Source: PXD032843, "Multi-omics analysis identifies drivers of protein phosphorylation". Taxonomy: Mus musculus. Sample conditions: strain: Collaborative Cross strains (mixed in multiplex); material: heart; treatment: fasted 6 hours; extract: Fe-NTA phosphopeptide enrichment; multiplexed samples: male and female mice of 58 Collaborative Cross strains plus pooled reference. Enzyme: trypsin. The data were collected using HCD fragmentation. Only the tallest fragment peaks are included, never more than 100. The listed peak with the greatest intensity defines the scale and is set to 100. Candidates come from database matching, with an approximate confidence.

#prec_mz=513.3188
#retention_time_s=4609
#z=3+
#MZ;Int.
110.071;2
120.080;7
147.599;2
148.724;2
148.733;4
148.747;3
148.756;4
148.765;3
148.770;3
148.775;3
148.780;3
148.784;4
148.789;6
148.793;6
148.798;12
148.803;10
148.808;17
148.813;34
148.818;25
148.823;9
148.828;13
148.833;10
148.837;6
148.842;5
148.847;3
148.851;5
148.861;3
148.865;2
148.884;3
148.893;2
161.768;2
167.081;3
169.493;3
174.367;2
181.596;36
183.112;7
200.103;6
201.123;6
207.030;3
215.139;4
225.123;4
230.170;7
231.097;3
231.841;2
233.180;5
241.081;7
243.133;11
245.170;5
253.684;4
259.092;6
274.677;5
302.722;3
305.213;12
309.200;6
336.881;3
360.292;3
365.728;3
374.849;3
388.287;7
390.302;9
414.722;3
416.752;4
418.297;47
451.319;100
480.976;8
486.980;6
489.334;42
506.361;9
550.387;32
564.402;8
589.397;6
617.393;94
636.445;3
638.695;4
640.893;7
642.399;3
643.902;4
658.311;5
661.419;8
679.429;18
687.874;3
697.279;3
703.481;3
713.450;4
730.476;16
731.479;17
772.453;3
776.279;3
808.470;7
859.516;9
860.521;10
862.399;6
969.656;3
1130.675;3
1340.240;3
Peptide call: (+304.21)-IAQLEEVK(+304.21), probability 99%
Molecular formula: C57[13C]14H122N12[15N]4O20
Monoisotopic mass: 1536.9372 Da
Error: -1.7 ppm
Backbone bonds with an ion: 7 of 7
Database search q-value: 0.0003
Residues the ladder does not order: none
Assigned peaks: 451.319 y1+, 617.393 b3+, 418.297 b1+, 489.334 b2+, 550.387 y2+, 679.429 y3+, 730.476 b4+, 305.213 intact tag, 243.133 internal LE, 859.516 b5+, 390.302 a1+, 661.419 y3-H2O+, 808.470 y4+, 241.081 internal EE-H2O, 259.092 internal EE, 200.103 internal AQ, 589.397 a3+, 713.450 b4-NH3+, 225.123 internal LE-H2O, 215.139 internal LE-CO, 231.097 internal EE-CO